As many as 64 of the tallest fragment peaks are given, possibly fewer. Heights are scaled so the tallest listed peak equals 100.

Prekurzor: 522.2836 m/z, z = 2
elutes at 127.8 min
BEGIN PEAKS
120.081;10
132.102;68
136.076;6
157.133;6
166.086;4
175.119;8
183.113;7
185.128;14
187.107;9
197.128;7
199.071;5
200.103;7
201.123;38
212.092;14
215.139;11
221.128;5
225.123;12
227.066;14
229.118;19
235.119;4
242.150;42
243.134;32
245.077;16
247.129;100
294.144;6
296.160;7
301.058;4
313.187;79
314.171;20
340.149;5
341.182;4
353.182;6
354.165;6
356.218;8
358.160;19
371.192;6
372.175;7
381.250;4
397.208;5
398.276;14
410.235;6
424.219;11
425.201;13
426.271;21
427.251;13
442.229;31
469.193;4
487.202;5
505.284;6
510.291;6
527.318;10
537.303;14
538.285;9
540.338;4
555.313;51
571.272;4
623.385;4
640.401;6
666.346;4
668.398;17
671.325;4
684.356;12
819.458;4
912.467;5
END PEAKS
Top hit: IQAIELEDL (almost certain, 99%)
Modifications: none
Molecular formula: C46H78N10O17
Monoisotopic mass: 1042.5546 Da
Precursor mass error: -1.9 ppm
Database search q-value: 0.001
Protein: Biglycan (BGN, P21810)
Organism: Homo sapiens
Observed mass: 1042.553 Da
Order taken from the database: I1-Q2
Peaks accounted for: 247.129 = y2; 313.187 = b3; 132.102 = y1; 555.313 = b5; 242.150 = b2; 243.134 = int(IE); 442.229 = int(QAIE); 426.271 = b4; 314.171 = int(AIE); 358.160 = y3-H2O; 229.118 = y2-H2O; 668.398 = b6; 245.077 = int(ED); 537.303 = b5-H2O; 227.066 = int(ED-H2O); 398.276 = a4; 185.128 = int(AI); 427.251 = int(AIEL); 225.123 = b2-NH3; 215.139 = int(IE-CO); 527.318 = a5; 538.285 = b5-NH3; 356.218 = int(IEL); 372.175 = int(ELE); 200.103 = int(QA); 296.160 = b3-NH3; 640.401 = a6; 157.133 = int(AI-CO); 354.165 = int(ELE-H2O); 912.467 = b8; 487.202 = int(ELED)

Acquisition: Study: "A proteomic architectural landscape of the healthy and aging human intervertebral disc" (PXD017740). Sample source (organism): Homo sapiens. The sample: material: intervertebral disc; extract: 4M guanidine hydrochloride extract, tryptic peptides; fraction: high pH reversed-phase fraction 2. Digested with trypsin. The peptide ions were fragmented by HCD; the mass spectrometer was Orbitrap Fusion Lumos.